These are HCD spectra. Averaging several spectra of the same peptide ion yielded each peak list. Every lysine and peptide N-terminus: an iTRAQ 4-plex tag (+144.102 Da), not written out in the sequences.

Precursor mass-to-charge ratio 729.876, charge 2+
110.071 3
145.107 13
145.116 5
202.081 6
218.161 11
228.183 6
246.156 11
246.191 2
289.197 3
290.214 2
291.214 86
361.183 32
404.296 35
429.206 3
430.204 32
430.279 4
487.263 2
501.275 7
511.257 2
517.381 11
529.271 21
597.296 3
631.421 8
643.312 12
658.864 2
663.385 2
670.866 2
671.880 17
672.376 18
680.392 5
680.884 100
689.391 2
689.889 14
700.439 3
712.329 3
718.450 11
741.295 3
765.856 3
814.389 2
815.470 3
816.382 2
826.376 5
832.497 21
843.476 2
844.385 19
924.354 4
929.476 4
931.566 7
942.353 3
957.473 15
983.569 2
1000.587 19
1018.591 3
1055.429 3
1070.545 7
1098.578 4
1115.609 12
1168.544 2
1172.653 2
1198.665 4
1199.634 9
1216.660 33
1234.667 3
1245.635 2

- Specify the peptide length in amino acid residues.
  It contains 10 residues.

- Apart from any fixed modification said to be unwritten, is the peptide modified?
  Yes, modified as follows: phosphorylation on S3.

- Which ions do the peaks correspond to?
  291.214 y1 +K
404.296 y2 +I
517.381 y3 +L
631.421 y4 +N
718.450 y5 +S
832.497 y6 +N
931.566 y7 +V
1098.578 y8 +S[Phospho]
246.156 b1 +T
361.183 b2 +D
741.295 b5 +S[Phospho]VN
942.353 b7 +SN
1055.429 b8 +L
1168.544 b9 +I
700.439 y5-H2O
815.470 y6-NH3
1000.587 y8-H3PO4
1115.609 y9-H3PO4
430.204 b3-H3PO4
529.271 b4-H3PO4
643.312 b5-H3PO4
844.385 b7-H3PO4
924.354 b7-H2O
957.473 b8-H3PO4
1070.545 b9-H3PO4
218.161 a1
680.884 precursor-H3PO4 2+
202.081 internal-NS
429.206 internal-NSNL
145.107 cleaved tag

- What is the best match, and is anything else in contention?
  TDS[Phospho]VNSNLIK
Probability: 0.99
Alternative assignments: none

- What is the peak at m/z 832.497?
  At m/z 832.497 the ion is y6, which denotes the last 6 residues (NSNLIK), charge 1+.

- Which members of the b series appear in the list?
  b1, b2, b5, b7, b8 and b9.

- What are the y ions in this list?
  y1, y2, y3, y4, y5, y6, y7 and y8.